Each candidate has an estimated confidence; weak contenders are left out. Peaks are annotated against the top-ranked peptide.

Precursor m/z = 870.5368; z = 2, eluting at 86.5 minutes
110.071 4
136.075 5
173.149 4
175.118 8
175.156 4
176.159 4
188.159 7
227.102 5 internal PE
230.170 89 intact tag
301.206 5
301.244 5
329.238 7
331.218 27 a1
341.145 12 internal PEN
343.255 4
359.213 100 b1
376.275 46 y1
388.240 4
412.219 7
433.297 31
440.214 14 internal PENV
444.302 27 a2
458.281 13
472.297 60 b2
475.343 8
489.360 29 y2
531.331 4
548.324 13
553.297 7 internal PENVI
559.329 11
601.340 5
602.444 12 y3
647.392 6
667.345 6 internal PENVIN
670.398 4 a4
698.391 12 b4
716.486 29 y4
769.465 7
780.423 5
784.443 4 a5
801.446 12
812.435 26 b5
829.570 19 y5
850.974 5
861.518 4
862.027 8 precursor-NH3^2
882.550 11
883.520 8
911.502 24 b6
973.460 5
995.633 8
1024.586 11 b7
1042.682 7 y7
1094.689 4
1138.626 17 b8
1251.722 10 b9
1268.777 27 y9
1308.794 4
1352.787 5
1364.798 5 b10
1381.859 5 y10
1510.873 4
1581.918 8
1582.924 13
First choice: (+229.16)-ELPENVINILK(+229.16) - 99%
Modifications: a TMT 6/10/11-plex tag on the N-terminus and a TMT 6/10/11-plex tag on K11
Chemical formula: C74[13C]8H140N16[15N]2O22
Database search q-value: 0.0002
From protein: TBC domain-containing protein kinase-like protein (Tbck, Q8BM85)
Organism: Mus musculus
Measured neutral mass: 1739.059 Da
Stretches of unproven order: P3-E4

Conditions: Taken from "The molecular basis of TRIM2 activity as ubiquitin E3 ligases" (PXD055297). Organisms in this study: Homo sapiens and Mus musculus. Sample details: method: TMT isobaric labelling, high pH reversed-phase fractionation, nanoLC-MS/MS DDA; fraction: fraction 3. Proteolysis was carried out with trypsin. Fragmentation by HCD.